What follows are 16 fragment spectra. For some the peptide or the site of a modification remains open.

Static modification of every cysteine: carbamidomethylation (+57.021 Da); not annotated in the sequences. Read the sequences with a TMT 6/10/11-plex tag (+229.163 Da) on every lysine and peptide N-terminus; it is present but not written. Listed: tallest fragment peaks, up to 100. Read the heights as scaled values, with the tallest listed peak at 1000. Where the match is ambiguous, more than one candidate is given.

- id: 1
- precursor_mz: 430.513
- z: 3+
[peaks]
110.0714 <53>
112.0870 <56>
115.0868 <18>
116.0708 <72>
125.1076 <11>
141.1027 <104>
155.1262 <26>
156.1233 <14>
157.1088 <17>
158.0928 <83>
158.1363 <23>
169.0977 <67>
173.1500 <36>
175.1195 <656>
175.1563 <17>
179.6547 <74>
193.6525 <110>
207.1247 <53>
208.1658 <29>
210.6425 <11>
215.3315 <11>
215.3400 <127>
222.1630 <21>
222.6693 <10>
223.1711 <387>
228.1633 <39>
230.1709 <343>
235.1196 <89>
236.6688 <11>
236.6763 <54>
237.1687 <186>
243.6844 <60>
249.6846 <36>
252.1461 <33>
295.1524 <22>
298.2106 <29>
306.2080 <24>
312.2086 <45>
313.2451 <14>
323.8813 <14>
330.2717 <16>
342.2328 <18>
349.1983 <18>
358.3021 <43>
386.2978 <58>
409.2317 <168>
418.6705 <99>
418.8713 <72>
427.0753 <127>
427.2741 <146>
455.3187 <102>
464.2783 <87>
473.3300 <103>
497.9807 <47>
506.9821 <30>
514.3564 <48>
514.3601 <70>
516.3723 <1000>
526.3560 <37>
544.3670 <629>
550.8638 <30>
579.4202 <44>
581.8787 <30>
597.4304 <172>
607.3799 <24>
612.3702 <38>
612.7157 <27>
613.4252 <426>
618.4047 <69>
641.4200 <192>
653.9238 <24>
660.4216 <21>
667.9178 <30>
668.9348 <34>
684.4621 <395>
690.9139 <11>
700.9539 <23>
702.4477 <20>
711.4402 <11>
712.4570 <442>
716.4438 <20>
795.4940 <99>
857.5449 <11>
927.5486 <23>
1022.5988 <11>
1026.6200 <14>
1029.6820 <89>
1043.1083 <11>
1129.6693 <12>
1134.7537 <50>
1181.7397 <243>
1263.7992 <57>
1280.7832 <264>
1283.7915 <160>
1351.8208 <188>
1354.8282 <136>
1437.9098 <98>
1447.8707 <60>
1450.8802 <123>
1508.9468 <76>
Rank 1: no peptide assigned

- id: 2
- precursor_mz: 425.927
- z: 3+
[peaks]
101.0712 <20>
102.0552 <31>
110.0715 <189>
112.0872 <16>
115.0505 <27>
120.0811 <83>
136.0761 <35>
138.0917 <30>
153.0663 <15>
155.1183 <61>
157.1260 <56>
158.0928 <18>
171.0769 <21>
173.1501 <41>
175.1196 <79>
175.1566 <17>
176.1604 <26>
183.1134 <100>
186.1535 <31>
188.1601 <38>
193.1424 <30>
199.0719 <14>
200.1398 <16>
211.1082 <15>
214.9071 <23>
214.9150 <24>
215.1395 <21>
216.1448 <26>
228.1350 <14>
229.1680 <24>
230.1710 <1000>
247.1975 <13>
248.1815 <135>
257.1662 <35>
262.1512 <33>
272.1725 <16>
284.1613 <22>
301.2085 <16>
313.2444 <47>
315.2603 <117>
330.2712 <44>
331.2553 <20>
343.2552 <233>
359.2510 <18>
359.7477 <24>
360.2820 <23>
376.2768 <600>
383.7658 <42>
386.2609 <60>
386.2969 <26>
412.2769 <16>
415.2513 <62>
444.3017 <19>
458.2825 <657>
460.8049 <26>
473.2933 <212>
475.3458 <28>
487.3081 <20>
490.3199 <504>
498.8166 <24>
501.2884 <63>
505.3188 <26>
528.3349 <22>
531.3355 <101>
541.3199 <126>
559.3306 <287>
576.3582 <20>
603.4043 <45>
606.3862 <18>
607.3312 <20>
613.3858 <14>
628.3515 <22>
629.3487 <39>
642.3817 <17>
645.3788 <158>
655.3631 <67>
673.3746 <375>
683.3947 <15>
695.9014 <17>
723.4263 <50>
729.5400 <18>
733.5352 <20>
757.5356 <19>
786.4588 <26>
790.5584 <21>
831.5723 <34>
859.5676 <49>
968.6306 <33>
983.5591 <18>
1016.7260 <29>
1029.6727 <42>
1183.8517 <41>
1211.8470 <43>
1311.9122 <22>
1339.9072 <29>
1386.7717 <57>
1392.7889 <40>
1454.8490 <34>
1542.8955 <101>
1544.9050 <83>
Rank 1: IDTNLNK
Probability correct: 90%
Elemental formula: C50[13C]8H100N12[15N]2O17
Fragment annotation:
| m/z | ion |
|---|---|
| 200.1398 | internal-NL-CO |
| 228.1350 | internal-NL |
| 230.1710 | intact tag |
| 315.2603 | a1 |
| 343.2552 | b1 |
| 359.2510 | y1-NH3 |
| 376.2768 | y1 |
| 458.2825 | b2 |
| 473.2933 | y2-NH3 |
| 490.3199 | y2 |
| 531.3355 | a3 |
| 541.3199 | b3-H2O |
| 559.3306 | b3 |
| 603.4043 | y3 |
| 645.3788 | a4 |
| 655.3631 | b4-H2O |
| 673.3746 | b4 |
| 786.4588 | b5 |

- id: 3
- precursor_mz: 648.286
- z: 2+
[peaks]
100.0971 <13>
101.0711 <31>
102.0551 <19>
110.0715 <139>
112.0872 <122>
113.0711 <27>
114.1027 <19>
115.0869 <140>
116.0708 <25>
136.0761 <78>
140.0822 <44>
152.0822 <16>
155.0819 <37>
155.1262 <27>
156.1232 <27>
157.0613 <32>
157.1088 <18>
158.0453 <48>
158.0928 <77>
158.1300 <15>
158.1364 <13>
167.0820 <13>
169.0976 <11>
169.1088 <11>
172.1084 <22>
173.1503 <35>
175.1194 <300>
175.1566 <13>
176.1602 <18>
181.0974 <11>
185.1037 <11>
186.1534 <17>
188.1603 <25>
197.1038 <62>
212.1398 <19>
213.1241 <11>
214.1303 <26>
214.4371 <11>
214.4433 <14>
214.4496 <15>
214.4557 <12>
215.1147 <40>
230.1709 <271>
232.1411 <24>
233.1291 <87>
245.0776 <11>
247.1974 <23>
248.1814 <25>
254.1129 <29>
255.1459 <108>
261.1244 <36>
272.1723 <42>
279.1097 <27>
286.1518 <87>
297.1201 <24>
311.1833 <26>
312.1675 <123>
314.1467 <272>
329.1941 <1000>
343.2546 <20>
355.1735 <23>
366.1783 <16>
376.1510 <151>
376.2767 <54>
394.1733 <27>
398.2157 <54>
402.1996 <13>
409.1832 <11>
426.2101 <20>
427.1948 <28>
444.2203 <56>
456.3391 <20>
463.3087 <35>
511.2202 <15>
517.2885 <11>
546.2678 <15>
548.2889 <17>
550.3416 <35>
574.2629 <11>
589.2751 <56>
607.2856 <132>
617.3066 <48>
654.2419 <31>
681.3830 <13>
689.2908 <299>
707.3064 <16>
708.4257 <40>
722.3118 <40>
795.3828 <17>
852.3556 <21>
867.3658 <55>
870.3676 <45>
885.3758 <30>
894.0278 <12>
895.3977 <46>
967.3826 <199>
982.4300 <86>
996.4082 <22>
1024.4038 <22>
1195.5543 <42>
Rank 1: no reliable match

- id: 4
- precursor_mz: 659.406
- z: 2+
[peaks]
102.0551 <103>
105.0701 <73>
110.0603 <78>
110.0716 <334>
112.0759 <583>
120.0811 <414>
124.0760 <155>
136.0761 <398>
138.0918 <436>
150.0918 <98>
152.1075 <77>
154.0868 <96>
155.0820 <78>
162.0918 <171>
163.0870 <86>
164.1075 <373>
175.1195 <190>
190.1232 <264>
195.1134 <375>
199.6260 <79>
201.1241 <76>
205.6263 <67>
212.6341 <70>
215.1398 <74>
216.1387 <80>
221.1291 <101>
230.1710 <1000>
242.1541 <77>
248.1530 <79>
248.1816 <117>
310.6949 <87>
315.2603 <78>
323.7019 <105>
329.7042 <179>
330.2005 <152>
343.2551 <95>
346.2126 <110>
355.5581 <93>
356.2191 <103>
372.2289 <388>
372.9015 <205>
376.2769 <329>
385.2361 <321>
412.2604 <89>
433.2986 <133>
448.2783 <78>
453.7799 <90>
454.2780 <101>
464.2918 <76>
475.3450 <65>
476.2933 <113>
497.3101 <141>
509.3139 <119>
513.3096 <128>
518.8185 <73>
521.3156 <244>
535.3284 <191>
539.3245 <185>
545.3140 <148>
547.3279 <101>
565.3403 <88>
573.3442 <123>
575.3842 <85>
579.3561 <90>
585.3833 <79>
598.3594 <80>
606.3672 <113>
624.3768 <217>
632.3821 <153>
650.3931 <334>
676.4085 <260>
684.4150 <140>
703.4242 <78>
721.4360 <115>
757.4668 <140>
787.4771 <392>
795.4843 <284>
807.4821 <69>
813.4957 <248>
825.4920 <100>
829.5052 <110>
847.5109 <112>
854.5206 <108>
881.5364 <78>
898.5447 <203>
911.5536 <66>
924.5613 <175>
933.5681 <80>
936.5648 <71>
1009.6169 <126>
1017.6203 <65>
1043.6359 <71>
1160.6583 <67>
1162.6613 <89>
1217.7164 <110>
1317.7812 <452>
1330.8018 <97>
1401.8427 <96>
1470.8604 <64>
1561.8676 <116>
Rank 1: no reliable match

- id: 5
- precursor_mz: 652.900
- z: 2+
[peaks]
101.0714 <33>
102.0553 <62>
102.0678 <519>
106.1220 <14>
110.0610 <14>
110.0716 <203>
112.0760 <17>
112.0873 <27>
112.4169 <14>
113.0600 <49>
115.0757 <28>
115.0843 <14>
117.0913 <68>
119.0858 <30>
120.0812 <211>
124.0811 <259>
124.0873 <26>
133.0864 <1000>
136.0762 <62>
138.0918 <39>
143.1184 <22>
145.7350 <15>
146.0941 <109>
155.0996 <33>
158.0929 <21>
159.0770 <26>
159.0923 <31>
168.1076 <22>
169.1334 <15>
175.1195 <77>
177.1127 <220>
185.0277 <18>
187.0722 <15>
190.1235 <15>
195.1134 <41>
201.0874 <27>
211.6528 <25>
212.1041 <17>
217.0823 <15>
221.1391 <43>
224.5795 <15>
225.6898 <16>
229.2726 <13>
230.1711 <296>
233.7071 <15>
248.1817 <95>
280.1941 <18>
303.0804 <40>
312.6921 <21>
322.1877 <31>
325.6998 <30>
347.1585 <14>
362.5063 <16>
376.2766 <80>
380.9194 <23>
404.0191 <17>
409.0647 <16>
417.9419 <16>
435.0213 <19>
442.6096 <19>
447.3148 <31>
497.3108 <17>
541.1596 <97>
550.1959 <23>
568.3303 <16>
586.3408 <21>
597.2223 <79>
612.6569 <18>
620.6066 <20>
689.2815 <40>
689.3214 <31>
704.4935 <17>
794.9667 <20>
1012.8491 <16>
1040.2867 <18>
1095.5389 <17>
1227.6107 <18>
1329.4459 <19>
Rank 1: unidentified

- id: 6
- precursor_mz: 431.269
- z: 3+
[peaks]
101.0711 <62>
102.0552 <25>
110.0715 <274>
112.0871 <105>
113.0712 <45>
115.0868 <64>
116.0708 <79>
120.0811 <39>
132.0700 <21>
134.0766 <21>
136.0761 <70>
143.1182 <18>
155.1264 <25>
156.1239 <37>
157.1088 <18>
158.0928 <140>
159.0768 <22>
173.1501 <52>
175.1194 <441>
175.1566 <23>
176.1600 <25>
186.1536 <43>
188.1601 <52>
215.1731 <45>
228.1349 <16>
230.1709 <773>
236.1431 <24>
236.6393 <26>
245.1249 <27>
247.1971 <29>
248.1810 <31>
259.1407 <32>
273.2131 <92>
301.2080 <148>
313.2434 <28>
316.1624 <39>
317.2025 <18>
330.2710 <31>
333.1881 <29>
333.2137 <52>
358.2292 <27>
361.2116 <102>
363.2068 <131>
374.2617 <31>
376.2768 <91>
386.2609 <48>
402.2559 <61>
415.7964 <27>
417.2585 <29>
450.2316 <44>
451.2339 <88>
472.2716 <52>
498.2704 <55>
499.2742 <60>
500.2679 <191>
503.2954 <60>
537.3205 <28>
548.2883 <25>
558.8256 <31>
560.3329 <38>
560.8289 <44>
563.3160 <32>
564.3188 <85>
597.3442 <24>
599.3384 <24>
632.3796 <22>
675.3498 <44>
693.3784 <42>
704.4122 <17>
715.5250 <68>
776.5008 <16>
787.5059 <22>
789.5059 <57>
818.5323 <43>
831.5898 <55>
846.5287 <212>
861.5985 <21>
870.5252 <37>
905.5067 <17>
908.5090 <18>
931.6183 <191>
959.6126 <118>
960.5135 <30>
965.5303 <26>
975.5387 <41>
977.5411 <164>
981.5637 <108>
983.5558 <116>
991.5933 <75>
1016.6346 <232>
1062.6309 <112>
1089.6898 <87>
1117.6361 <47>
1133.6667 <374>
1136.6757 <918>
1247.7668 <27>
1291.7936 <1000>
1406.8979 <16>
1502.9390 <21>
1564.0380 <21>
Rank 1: AMKGLGTR
Probability correct: 80%
Fragment annotation:
| m/z | ion |
|---|---|
| 112.0871 | Imm-R-NH3 |
| 157.1088 | y1-H2O |
| 158.0928 | y1-NH3 |
| 175.1194 | y1 |
| 230.1709 | intact tag |
| 259.1407 | y2-NH3 |
| 273.2131 | a1 |
| 301.2080 | b1 |
| 316.1624 | y3-NH3 |
| 333.1881 | y3 |
| 503.2954 | y5 |
| 789.5059 | b3 |
| 818.5323 | a4 |
| 846.5287 | b4 |
| 931.6183 | a5 |
| 959.6126 | b5 |
| 991.5933 | y7 |
| 1016.6346 | b6 |
| 1291.7936 | precursor |

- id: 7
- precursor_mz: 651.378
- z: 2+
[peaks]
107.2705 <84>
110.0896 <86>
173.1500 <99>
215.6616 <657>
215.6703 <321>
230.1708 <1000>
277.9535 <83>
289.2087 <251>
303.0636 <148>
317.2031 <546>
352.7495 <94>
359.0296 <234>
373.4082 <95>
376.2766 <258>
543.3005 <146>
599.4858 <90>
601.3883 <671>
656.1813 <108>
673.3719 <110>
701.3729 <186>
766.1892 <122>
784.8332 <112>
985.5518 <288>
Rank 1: SPEGTPQK
Probability correct: 60%
Fragment annotation:
| m/z | ion |
|---|---|
| 230.1708 | intact tag |
| 289.2087 | a1 |
| 317.2031 | b1 |
| 376.2766 | y1 |
| 543.3005 | b3 |
| 601.3883 | y3 |
| 673.3719 | a5 |
| 701.3729 | b5 |
| 985.5518 | y7 |

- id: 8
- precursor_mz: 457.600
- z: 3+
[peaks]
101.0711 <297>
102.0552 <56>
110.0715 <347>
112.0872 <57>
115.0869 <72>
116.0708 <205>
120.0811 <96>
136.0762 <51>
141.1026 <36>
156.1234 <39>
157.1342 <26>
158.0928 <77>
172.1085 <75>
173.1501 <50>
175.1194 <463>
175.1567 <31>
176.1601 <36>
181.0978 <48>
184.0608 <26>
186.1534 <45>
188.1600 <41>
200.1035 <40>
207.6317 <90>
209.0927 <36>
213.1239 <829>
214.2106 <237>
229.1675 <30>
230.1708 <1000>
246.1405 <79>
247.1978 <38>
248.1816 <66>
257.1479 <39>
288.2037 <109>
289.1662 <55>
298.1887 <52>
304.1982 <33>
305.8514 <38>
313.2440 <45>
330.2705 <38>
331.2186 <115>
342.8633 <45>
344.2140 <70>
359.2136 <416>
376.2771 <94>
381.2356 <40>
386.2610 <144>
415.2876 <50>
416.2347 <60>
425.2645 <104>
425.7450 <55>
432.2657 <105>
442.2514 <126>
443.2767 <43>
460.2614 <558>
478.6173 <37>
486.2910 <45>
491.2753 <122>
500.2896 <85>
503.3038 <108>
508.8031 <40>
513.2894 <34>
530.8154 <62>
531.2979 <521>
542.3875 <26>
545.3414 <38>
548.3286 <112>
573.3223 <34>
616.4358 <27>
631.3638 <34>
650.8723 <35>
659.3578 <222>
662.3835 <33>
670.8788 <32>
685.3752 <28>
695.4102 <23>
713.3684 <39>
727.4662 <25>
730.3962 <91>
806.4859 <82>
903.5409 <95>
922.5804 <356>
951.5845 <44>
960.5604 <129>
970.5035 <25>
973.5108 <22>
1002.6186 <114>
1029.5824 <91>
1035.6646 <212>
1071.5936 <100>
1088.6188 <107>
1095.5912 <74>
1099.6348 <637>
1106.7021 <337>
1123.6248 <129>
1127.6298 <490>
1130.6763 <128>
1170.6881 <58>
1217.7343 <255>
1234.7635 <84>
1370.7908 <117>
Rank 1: none found

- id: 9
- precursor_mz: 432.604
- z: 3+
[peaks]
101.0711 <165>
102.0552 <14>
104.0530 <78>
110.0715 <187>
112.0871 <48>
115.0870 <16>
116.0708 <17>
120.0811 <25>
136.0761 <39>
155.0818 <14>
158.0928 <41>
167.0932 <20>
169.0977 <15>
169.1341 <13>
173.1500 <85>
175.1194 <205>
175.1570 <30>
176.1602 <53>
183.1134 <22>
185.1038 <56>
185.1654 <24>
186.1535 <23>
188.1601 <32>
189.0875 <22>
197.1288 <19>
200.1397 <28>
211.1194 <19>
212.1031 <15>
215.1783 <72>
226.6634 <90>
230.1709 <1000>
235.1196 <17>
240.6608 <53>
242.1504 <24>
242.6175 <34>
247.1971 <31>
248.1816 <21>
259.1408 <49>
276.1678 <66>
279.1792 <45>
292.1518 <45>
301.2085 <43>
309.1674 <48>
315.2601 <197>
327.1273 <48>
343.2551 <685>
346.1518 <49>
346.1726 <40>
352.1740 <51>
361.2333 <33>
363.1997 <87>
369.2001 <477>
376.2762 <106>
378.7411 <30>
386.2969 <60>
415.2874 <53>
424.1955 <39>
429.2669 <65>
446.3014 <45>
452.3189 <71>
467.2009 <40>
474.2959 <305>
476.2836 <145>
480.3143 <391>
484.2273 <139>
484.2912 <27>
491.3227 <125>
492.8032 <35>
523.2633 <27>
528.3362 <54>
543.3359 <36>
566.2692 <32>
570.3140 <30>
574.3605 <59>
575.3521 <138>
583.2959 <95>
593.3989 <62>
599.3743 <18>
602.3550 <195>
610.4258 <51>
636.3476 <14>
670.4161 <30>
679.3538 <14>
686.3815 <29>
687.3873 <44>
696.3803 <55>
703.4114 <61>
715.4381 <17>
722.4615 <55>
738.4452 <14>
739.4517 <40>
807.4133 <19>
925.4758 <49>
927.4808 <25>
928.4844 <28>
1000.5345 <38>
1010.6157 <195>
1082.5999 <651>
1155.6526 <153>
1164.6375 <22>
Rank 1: none found

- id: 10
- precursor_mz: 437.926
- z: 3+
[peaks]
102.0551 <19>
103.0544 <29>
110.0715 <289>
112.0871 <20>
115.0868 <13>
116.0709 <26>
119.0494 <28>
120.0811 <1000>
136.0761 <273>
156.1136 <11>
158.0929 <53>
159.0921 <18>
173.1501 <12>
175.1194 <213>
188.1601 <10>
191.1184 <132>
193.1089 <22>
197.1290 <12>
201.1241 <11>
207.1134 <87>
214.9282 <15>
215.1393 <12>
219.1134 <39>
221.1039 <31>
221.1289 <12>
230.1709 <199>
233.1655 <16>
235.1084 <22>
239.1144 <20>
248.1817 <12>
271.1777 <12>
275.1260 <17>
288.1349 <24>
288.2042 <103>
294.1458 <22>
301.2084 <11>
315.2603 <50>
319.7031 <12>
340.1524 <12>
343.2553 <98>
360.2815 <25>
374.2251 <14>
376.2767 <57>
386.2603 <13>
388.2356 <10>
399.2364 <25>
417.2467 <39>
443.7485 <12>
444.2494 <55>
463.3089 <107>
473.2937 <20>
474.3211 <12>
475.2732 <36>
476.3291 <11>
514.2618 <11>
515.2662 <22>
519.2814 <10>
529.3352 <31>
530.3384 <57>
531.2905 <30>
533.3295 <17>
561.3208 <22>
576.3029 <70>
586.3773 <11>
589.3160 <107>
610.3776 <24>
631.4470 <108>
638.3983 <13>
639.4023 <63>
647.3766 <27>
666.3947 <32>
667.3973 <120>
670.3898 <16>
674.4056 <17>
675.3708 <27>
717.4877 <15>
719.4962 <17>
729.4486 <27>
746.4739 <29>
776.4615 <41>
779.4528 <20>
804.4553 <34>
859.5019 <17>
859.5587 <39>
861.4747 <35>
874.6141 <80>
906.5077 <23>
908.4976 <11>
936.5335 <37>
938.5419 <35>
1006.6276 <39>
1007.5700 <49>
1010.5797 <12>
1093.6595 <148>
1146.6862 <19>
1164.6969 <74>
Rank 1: GSTNLFSK
Probability correct: 55%
Fragment annotation:
| m/z | ion |
|---|---|
| 120.0811 | Imm-F |
| 230.1709 | intact tag |
| 374.2251 | b2 |
| 376.2767 | y1 |
| 463.3089 | y2 |
| 475.2732 | b3 |
| 561.3208 | a4 |
| 589.3160 | b4 |
| 610.3776 | y3 |
| 1007.5700 | y7-H2O |

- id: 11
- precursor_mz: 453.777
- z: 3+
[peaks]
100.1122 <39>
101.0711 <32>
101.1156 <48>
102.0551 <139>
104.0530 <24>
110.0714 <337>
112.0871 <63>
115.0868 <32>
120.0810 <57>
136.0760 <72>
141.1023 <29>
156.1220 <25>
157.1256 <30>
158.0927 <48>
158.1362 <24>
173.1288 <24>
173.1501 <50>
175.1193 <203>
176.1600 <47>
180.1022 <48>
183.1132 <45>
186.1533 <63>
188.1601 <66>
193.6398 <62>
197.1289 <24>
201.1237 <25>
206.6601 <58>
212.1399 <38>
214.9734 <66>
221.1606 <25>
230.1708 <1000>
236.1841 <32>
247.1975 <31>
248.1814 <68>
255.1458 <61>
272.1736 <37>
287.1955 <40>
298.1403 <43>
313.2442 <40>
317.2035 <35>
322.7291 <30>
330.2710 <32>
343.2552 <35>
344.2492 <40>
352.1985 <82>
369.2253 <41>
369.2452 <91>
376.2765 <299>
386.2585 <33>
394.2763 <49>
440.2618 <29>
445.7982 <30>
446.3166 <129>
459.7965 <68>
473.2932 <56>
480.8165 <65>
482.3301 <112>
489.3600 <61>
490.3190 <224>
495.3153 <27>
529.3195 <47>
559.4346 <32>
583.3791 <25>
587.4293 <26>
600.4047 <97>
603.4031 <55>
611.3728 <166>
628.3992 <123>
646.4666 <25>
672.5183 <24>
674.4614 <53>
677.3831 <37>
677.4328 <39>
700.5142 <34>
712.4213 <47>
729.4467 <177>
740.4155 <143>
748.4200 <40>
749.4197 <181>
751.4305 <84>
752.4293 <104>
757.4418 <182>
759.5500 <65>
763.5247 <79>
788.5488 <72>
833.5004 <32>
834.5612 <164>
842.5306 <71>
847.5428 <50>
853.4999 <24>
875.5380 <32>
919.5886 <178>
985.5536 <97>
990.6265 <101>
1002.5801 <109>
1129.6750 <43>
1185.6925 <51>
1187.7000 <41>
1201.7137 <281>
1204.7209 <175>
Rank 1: no reliable match

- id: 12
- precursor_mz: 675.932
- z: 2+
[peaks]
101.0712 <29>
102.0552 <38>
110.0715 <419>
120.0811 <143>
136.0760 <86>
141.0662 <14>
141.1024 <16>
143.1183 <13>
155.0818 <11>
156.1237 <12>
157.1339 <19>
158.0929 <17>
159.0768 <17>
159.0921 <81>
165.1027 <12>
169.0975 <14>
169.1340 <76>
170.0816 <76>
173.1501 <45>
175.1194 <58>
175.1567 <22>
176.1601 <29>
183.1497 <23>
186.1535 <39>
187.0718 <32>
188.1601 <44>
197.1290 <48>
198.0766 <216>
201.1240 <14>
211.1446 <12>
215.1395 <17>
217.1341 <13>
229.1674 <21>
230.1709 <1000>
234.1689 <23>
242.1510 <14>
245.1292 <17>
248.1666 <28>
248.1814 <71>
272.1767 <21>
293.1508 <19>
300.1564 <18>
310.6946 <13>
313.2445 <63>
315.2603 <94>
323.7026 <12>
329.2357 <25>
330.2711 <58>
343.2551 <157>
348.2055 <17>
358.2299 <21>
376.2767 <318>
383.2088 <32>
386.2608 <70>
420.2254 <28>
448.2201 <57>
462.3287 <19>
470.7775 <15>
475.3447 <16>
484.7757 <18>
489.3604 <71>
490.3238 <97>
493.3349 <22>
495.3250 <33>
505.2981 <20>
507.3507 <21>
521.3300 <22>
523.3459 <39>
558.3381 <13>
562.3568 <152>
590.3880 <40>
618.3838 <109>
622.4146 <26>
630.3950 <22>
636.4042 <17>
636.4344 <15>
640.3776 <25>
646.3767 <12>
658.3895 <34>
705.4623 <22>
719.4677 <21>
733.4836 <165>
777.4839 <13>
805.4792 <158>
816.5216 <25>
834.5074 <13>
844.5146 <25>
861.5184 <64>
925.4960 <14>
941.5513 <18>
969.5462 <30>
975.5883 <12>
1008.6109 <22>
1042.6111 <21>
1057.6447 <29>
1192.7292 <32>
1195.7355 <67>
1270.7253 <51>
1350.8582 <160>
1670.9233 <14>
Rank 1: IFQPFLK
Probability correct: 65%
Competing matches: LFQPFLK (confidence 15%)
These differ only by I and L, which have the same mass.
Fragment annotation (first sequence):
| m/z | ion |
|---|---|
| 101.0712 | Imm-Q |
| 120.0811 | Imm-F |
| 230.1709 | intact tag |
| 315.2603 | a1 |
| 343.2551 | b1 |
| 376.2767 | y1 |
| 462.3287 | a2 |
| 489.3604 | y2 |
| 490.3238 | b2 |
| 590.3880 | a3 |
| 618.3838 | b3 |
| 636.4344 | y3 |
| 733.4836 | y4 |
| 844.5146 | y5-NH3 |
| 975.5883 | b6 |
| 1008.6109 | y6 |
| 1350.8582 | precursor |

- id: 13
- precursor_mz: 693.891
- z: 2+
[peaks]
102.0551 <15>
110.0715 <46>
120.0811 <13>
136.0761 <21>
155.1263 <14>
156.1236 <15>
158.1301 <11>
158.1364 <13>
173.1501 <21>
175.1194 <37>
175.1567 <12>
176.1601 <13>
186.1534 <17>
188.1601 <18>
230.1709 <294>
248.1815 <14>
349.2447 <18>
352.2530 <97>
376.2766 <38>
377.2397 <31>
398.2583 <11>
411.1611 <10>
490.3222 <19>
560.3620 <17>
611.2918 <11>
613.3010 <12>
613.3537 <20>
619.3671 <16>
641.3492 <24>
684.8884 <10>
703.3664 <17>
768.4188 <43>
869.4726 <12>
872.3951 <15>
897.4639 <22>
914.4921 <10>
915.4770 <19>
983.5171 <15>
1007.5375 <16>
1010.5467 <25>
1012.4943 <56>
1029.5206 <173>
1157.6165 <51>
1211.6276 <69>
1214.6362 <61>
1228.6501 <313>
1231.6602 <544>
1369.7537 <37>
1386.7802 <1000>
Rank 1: unidentified

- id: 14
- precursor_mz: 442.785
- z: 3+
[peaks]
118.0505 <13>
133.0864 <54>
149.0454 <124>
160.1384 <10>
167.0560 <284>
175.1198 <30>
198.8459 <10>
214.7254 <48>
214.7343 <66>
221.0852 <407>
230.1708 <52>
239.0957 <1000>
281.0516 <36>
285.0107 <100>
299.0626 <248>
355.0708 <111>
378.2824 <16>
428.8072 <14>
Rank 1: unassigned

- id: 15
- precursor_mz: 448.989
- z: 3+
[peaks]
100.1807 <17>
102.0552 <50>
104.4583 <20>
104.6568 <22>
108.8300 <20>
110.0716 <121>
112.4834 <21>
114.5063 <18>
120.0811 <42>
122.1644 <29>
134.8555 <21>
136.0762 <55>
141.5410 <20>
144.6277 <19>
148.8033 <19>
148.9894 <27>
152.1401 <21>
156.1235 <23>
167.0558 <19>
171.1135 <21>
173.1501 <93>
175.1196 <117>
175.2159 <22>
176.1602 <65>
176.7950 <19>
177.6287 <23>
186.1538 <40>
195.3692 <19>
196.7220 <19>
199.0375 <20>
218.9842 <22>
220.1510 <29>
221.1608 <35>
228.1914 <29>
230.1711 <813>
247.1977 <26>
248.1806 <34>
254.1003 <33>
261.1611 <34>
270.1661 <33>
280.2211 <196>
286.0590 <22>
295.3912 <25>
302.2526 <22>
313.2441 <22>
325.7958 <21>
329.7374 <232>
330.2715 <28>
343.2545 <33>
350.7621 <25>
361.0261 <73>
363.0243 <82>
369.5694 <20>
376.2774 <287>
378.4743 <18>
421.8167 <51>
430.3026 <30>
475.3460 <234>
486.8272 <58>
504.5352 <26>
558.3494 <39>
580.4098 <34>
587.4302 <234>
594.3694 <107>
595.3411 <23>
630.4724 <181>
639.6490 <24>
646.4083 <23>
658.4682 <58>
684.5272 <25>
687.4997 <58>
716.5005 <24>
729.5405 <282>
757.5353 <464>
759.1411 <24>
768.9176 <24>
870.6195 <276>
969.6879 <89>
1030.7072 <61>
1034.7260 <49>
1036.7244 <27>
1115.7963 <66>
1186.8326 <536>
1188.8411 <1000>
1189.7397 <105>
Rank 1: none found

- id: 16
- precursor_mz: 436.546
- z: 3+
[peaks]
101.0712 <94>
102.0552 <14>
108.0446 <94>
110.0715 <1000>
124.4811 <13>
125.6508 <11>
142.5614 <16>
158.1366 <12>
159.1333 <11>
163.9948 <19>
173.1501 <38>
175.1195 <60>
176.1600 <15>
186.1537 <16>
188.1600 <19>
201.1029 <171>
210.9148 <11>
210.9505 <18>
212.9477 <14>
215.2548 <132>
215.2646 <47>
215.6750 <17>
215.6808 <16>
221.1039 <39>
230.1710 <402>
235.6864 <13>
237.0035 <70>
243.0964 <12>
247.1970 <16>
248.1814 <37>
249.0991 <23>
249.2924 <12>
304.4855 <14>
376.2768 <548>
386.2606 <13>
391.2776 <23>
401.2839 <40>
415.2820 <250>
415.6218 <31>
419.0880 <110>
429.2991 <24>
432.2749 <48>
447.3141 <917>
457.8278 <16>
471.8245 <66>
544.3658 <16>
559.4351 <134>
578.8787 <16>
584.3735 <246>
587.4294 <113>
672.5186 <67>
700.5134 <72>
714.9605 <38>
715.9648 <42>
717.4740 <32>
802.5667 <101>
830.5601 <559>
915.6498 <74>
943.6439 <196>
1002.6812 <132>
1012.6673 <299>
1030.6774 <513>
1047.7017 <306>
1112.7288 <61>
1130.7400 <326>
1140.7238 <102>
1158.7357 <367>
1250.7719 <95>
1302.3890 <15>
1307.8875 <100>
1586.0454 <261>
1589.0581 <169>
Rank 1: unidentified

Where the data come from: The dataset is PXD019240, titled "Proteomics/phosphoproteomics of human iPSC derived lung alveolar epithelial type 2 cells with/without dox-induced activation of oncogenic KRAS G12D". This one is from Homo sapiens. Protein digestion was performed with trypsin. Instrument: Q Exactive HF-X. These are deconvoluted peaks, so an ion of higher charge, the precursor included, can appear at its 1+ m/z.